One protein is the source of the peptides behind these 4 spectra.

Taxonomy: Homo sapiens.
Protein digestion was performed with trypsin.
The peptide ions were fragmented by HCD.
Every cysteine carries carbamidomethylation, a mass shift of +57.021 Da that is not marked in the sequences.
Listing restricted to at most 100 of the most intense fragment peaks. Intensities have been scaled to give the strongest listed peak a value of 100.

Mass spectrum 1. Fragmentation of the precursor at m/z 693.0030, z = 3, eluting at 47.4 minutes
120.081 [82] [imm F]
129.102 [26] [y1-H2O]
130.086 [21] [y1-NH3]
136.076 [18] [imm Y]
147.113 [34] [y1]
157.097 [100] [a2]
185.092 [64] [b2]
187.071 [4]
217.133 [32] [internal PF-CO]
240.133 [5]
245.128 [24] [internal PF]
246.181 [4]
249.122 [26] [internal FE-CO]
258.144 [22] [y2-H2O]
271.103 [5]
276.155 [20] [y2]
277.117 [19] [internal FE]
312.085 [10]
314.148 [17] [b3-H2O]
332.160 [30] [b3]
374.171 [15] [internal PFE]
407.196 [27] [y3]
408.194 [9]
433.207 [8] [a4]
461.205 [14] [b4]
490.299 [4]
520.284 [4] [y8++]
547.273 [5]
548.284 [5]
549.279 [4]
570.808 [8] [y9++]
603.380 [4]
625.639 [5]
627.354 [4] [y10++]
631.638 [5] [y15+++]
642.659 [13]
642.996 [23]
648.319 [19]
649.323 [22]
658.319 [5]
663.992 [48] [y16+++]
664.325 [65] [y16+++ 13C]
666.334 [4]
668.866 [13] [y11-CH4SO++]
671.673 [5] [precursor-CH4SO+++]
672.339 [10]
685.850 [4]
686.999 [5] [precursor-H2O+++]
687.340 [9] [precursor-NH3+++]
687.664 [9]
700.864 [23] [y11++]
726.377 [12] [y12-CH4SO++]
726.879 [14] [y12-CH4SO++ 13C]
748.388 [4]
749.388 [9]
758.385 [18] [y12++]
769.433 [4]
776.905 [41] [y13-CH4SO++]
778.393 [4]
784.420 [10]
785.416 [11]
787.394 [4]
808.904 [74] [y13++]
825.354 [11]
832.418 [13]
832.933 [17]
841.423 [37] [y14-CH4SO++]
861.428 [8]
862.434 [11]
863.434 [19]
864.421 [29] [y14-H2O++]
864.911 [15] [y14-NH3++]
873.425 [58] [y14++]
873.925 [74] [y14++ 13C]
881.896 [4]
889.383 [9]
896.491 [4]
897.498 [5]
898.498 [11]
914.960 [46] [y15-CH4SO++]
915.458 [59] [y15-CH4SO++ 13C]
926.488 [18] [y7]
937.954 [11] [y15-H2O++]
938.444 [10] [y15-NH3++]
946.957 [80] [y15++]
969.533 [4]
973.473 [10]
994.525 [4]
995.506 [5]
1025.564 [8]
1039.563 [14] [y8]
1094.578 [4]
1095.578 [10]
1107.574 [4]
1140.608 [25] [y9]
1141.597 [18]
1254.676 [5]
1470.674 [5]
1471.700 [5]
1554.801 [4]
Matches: {"SPFETDM(ox)LTLTRYVMEK": "99%"}

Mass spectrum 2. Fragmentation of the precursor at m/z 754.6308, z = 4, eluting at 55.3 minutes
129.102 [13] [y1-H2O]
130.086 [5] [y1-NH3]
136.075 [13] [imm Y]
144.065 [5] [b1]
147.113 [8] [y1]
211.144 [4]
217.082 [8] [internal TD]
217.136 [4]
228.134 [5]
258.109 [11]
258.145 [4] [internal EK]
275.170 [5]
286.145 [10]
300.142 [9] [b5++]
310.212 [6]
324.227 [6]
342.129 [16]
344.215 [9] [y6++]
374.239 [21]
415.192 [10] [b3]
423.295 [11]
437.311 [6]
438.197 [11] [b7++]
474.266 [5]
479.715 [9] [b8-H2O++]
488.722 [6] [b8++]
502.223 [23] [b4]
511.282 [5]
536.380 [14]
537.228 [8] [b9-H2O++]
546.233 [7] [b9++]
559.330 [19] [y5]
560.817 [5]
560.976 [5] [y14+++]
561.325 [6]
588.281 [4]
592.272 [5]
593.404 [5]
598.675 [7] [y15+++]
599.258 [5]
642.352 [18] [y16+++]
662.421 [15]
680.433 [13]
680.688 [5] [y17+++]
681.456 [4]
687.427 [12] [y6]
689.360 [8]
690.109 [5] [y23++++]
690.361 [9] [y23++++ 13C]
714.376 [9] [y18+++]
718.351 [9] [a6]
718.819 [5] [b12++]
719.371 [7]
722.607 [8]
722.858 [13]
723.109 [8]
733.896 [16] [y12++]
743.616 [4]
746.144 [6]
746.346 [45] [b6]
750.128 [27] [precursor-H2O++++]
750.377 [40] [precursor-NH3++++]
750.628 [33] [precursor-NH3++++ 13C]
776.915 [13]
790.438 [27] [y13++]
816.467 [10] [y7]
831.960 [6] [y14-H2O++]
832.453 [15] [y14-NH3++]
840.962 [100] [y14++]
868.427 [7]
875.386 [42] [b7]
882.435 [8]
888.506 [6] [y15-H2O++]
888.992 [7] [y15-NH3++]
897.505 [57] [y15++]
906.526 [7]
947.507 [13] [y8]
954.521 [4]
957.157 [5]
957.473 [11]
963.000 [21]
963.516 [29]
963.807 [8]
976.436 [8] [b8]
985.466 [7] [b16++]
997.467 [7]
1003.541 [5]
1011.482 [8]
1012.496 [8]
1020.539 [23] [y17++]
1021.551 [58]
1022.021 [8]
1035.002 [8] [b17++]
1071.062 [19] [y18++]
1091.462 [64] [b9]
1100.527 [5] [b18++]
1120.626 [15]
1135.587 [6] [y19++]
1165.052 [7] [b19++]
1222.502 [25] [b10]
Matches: {"(ac)-TDRSPFETDMLTLTRYVMEKGRQAK": "99%"}

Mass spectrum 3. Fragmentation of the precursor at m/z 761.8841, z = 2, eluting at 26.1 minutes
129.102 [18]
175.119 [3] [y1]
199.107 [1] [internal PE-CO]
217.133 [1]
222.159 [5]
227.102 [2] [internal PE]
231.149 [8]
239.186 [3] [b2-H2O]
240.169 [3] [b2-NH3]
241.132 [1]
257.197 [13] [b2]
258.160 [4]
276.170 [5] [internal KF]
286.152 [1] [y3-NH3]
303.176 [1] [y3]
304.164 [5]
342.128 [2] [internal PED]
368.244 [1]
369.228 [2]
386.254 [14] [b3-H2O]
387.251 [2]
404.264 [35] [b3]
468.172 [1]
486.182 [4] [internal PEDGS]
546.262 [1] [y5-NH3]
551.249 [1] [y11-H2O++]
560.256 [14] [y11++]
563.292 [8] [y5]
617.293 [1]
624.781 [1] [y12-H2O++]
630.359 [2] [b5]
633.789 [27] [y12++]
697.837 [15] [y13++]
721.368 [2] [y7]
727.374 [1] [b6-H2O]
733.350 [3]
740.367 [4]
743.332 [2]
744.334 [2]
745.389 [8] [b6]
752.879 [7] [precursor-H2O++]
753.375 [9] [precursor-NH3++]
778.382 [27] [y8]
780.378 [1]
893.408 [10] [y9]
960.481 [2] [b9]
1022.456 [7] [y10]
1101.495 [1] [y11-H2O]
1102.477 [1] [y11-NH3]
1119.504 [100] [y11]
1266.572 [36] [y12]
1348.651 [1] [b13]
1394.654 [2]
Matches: {"KKFPEDGSAPYGAR": "99%"}

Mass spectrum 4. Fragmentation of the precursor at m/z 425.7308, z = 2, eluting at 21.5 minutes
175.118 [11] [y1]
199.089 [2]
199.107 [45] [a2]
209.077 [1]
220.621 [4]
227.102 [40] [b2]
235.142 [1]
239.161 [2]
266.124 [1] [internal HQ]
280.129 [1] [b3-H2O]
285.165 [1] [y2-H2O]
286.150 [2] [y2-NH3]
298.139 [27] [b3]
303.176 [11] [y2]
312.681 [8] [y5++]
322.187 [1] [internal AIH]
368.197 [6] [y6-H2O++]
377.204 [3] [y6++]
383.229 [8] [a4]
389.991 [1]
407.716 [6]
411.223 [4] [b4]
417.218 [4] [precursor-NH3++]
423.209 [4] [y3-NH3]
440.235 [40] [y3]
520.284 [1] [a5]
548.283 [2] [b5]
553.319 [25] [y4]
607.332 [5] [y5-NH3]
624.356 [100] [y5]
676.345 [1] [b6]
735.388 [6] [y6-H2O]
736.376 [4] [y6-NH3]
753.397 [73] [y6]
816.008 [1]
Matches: {"PEAIHQR": "99%"}

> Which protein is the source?
Fructose-1,6-bisphosphatase isozyme 2 (FBP2, O00757).

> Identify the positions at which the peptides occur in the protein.
TDRSPFETDMLTLTRYVMEKGRQAK (2-26), SPFETDMLTLTRYVMEK (5-21), KKFPEDGSAPYGAR (231-244), PEAIHQR (308-314).

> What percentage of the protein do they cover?
46/339 residues (14%).